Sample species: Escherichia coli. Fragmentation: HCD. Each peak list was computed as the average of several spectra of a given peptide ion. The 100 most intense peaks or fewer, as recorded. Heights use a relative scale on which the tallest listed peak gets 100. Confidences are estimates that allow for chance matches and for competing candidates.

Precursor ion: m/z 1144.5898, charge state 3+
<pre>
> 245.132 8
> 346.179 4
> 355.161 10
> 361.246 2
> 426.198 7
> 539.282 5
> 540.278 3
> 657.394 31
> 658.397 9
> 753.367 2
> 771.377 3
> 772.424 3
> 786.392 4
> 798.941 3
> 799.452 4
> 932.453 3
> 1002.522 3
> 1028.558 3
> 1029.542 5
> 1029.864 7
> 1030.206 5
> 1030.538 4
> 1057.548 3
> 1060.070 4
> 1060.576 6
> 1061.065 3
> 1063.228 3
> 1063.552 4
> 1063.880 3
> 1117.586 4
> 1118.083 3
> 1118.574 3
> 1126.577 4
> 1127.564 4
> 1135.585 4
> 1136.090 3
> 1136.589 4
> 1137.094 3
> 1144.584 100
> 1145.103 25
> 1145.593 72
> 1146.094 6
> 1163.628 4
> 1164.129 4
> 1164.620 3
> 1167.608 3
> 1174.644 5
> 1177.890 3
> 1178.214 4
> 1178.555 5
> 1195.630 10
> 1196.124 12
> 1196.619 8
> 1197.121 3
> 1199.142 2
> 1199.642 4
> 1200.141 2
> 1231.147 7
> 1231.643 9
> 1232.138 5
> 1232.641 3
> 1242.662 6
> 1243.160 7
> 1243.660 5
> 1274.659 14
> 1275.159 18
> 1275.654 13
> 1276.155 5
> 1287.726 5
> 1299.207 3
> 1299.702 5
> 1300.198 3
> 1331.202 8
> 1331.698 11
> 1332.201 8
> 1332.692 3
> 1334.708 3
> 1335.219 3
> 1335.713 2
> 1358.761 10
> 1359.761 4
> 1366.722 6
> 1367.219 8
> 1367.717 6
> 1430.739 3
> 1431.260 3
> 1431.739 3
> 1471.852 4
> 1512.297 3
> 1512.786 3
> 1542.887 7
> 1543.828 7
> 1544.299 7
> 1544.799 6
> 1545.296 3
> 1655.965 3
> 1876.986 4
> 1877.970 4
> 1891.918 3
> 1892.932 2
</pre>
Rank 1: IMTPEQALSAGVDYM(ox)VIGRPVTQSVDPAQTLK
Certainty: 99%
Mods: oxidation on M15 | Chemical formula: C149H247N39O49S2 | Calculated mass: 3430.7476 Da | Share of listed intensity explained: 68% | Bond coverage: 14 of 31 | Protein: Orotidine 5'-phosphate decarboxylase (pyrF, P08244) | Location: 204-235 | Order taken from the database: I1-M2, P4-E5, G11-V12, Y14-I17, G18-V25, P27-Q29, T30-K32
Ion assignments: 1144.584 -> precursor 3+, 657.394 -> y6, 1275.159 -> y24 2+ isotope, 1274.659 -> y24 2+, 1275.654 -> y24 2+ 2nd isotope, 1196.124 -> y22 2+ isotope, 1331.698 -> y25 2+ isotope, 355.161 -> int(PEQ), 1195.630 -> y22 2+, 658.397 -> y6 isotope, 1231.643 -> y23 2+ isotope, 1196.619 -> y22 2+ 2nd isotope, 1367.219 -> y26 2+ isotope, 1332.201 -> y25 2+ 2nd isotope, 245.132 -> b2, 1331.202 -> y25 2+, 426.198 -> int(PEQA), 1543.828 -> y29 2+, 1029.864 -> y29 3+ isotope, 1243.160 -> y24-CH4SO 2+ isotope, 1231.147 -> y23 2+, 1367.717 -> y26 2+ 2nd isotope, 1242.662 -> y24-CH4SO 2+, 1366.722 -> y26 2+, 1060.576 -> y19 2+ isotope, 1232.138 -> y23 2+ 2nd isotope, 539.282 -> int(PEQAL), 1029.542 -> y29 3+, 1276.155 -> y24 2+ 3rd isotope, 1030.206 -> y29 3+ 2nd isotope, 1243.660 -> y24-CH4SO 2+ 2nd isotope, 1299.702 -> y25-CH4SO 2+ isotope, 1063.552 -> y30 3+ isotope, 1117.586 -> y20 2+, 1164.129 -> y22-CH4SO 2+ isotope, 1060.070 -> y19 2+, 1163.628 -> y22-CH4SO 2+, 1199.642 -> y23-CH4SO 2+ isotope, 1030.538 -> y29 3+ 3rd isotope, 346.179 -> b3, 799.452 -> y15 2+ isotope, 1063.880 -> y30 3+ 2nd isotope, 1332.692 -> y25 2+ 3rd isotope, 1118.083 -> y20 2+ isotope, 1299.207 -> y25-CH4SO 2+, 1335.219 -> y26-CH4SO 2+ isotope, 1431.260 -> y27 2+ isotope, 1197.121 -> y22 2+ 3rd isotope, 771.377 -> b7, 1164.620 -> y22-CH4SO 2+ 2nd isotope, 772.424 -> y7, 798.941 -> y15 2+, 1431.739 -> y27 2+ 2nd isotope, 1300.198 -> y25-CH4SO 2+ 2nd isotope, 1334.708 -> y26-CH4SO 2+, 1232.641 -> y23 2+ 3rd isotope, 1118.574 -> y20 2+ 2nd isotope, 1063.228 -> y30 3+, 1430.739 -> y27 2+, 540.278 -> int(PEQAL) isotope, 1061.065 -> y19 2+ 2nd isotope, 1335.713 -> y26-CH4SO 2+ 2nd isotope, 753.367 -> b7-H2O, 1199.142 -> y23-CH4SO 2+, 361.246 -> y3, 1200.141 -> y23-CH4SO 2+ 2nd isotope